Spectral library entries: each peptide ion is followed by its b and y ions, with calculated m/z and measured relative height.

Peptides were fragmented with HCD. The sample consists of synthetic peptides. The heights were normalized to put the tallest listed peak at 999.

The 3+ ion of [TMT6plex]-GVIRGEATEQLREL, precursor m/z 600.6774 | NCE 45
132.1019 130 y1
287.1917 280 b1
328.2263 230 b4^2+
386.2601 999 b2
417.2456 200 y3
421.2583 220 b6^2+
456.7769 90 b7^2+
499.3441 490 b3
507.3007 310 b8^2+
530.3297 150 y4
571.8220 839 b9^2+
635.8513 679 b10^2+
658.3882 360 y5
692.3933 210 b11^2+
757.4203 110 y13^2+
787.4308 200 y6
888.4785 190 y7
959.5156 230 y8
1088.5582 80 y9
1142.6367 70 b9
1145.5797 240 y10

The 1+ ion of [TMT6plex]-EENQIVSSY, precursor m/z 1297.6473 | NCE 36
359.2128 190 b1
488.2554 230 b2
602.2983 410 b3
730.3569 999 b4
843.4410 370 b5
942.5094 120 b6
1029.5414 30 b7

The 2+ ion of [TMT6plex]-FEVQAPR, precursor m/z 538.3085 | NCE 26
175.1190 190 y1
272.1717 180 y2
343.2088 90 y3
377.2386 180 b1
471.2674 70 y4
506.2812 539 b2
570.3358 539 y5
605.3496 170 b3
699.3784 270 y6
733.4082 450 b4
804.4453 999 b5

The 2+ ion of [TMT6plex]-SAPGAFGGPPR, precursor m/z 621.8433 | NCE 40
175.1190 200 y1
272.1717 90 y2
317.2022 999 b1
369.2245 210 y3
388.2393 849 b2
426.2459 120 y4
428.2272 30 y9^2+
483.2674 140 y5
542.3136 240 b4
613.3507 679 b5
630.3358 100 y6
701.3729 50 y7
758.3944 150 y8
760.4191 140 b6
817.4406 210 b7
855.4471 799 y9
874.4620 649 b8
926.4843 250 y10

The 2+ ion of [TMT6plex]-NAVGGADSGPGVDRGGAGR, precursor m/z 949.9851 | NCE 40
175.1190 160 y1
232.1404 50 y2
303.1775 30 y3
344.2131 769 b1
360.1990 70 y4
415.2502 999 b2
417.2205 769 y5
514.3187 569 b3
543.2759 300 y12^2+
571.3401 180 b4
573.3216 480 y6
628.3616 220 b5
688.3485 40 y7
693.3295 40 y16^2+
699.3987 150 b6
770.3893 30 b15^2+
778.3822 50 y18^2+
814.4257 939 b7
862.9293 80 b18^2+
901.4577 140 b8
958.4791 190 b9
998.5126 40 y11
1085.5447 220 y12
1112.5533 90 b11
1211.6218 110 b12
1326.6487 220 b13
1328.6301 40 y15

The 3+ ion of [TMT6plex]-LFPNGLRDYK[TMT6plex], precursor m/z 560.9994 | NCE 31
343.2543 539 b1
376.2757 599 y1
405.7372 40 y4^2+
490.3227 909 b2
490.7899 70 y6^2+
514.3162 300 b7^2+
539.3391 949 y2
547.8114 60 y7^2+
571.8296 719 b8^2+
596.3378 619 y8^2+
654.3660 679 y3
669.8720 999 y9^2+
701.4184 160 b4
758.4398 500 b5
871.5239 110 b6
1191.6683 50 y8

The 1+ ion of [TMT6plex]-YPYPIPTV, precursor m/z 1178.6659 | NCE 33
219.1339 40 y2
316.1867 649 y3
393.2336 999 b1
429.2708 20 y4
490.2863 220 b2
526.3235 150 y5
653.3496 919 b3
689.3868 40 y6
750.4024 120 b4
786.4396 140 y7
863.4865 539 b5
1061.5869 20 b7

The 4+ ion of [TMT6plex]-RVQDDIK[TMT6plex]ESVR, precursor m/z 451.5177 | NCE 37
175.1190 999 y1
193.6393 94 b1^2+
361.2194 343 y3
364.7163 562 b4^2+
422.2297 983 b5^2+
424.2636 500 y5^2+
438.6029 343 b7^3+
480.8056 671 y6^2+
481.6171 531 b8^3+
485.3397 156 b2
490.2620 390 y4
510.6278 312 b9^3+
538.3191 562 y7^2+
595.8326 281 y8^2+
657.4007 125 b7^2+
709.3961 109 y10^2+

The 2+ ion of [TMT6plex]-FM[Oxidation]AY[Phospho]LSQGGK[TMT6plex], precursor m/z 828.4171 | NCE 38
376.2757 709 y1
377.2386 999 b1
433.2972 360 y2
490.3187 849 y3
524.2740 250 b2
595.3112 100 b3
618.3773 410 y4
705.4092 749 y5
818.4933 350 y6
838.3408 100 b4
951.4249 50 b5
1061.5229 140 y7
1132.5601 220 y8
1279.5955 40 y9

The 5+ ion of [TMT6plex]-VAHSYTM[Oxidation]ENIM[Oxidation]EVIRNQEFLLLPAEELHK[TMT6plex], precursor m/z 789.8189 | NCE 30
257.1710 400 y2^2+
269.1710 400 b3^2+
312.6870 340 b4^2+
313.7130 80 y3^2+
329.2386 180 b1
376.2757 999 y1
378.2343 30 y4^2+
394.2186 110 b5^2+
400.2757 529 b2
442.7556 60 y5^2+
444.7425 130 b6^2+
478.2741 80 y6^2+
513.3347 879 y2
518.2602 100 b7^2+
526.8005 320 y7^2+
537.3347 340 b3
582.7815 140 b8^2+
624.3667 240 b4
626.4187 230 y3
639.8029 190 b9^2+
689.3914 30 y15^3+
696.3450 90 b10^2+
755.4613 140 y4
787.4300 110 b5

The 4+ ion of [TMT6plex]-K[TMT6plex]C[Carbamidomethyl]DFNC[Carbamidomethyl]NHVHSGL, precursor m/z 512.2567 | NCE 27
132.1019 18 y1
189.1234 16 y2
276.1554 17 y3
294.2177 2 b1^2+
325.1745 7 y6^2+
413.2143 7 y4
431.7465 26 b3^2+
462.2112 4 y8^2+
505.2807 13 b4^2+
512.2480 999 b8^3+
545.2708 15 b9^3+
562.3022 21 b5^2+
590.9572 71 b10^3+
592.7669 3 y10^2+
619.9678 19 b11^3+
638.9750 35 b12^3+
642.3175 8 b6^2+
649.3416 7 y6
699.3389 18 b7^2+
763.3846 4 y7
767.8684 14 b8^2+
817.4026 15 b9^2+

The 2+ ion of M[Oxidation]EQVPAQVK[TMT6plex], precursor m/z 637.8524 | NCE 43
277.0853 440 b2
376.2757 669 y1
386.2499 30 y5^2+
405.1439 999 b3
475.3441 380 y2
504.2122 30 b4
603.4027 220 y3
674.4398 180 y4
771.4926 899 y5
870.5610 50 y6

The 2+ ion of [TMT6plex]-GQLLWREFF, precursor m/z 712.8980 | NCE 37
166.0863 320 y1
287.1917 110 b1
313.1547 100 y2
415.2502 370 b2
492.3030 270 b6^2+
528.3343 669 b3
556.8243 140 b7^2+
641.4184 999 b4
784.3777 100 y5
827.4977 230 b5
897.4617 150 y6
1010.5458 140 y7